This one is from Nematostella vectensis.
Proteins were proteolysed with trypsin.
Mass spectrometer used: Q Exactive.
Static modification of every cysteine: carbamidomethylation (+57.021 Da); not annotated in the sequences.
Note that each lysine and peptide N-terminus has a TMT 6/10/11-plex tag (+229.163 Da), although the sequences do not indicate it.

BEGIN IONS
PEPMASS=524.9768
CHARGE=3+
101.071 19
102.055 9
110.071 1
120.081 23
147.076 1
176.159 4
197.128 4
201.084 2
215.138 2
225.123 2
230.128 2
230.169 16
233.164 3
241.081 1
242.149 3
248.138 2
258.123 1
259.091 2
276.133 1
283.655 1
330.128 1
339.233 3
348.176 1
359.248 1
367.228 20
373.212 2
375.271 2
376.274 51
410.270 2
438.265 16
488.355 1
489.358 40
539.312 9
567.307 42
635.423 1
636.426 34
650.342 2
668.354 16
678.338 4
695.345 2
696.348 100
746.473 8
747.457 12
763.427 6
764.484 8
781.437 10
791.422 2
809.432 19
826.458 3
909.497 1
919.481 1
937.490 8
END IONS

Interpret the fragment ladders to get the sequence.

A precursor at m/z 524.9768 with charge 3+ means a neutral mass of 1571.909 Da.

Reading the y ions from the C-terminus, with water plus a proton (19.018) as the start:
y1 376.274: +357.256 = K(+229.16)
y2 489.358: +113.084 = L/I
y3 636.426: +147.068 = F
y4 764.484: +128.058 = Q
From the last y ion to the whole peptide (MH+): 808.43 = an unread stretch

In the b series, reading runs from the N-terminus and begins at a proton (1.007):
b1 367.228: +366.221 = H with the terminal +229.16
b2 438.265: +71.037 = A
b3 567.307: +129.042 = E
b4 696.348: +129.041 = E
b5 809.432: +113.084 = L/I
b6 937.490: +128.058 = Q
Last b -> MH+ - H2O (whole peptide): 617.42 = an unread stretch

For the matched peptide, HAEEIQFLK, the calculated mass is 1571.908 Da. The steps do not tell L from I, so the letters chosen there are not shown by the ladders.

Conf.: 99%
Fragment ions: Q immonium (101.07) | E immonium (102.06) | H immonium (110.07) | F immonium (120.08) | cleaved tag (230.17) | internal EE-H2O (241.08) | internal IQ (242.15) | internal QF-CO (248.14) | internal EE (259.09) | internal QF (276.13) | internal AEE (330.13) | a1 (339.23) | y1-NH3 (359.25) | b1 (367.23) | y1 (376.27) | a2 (410.27) | b2 (438.27) | y2 (489.36) | a3 (539.31) | b3 (567.31) | y3 (636.43) | a4 (668.35) | b4-H2O (678.34) | b4 (696.35) | y4-H2O (746.47) | y4-NH3 (747.46) | y4 (764.48) | a5 (781.44) | b5-H2O (791.42) | b5 (809.43) | a6 (909.50) | b6-H2O (919.48) | b6 (937.49)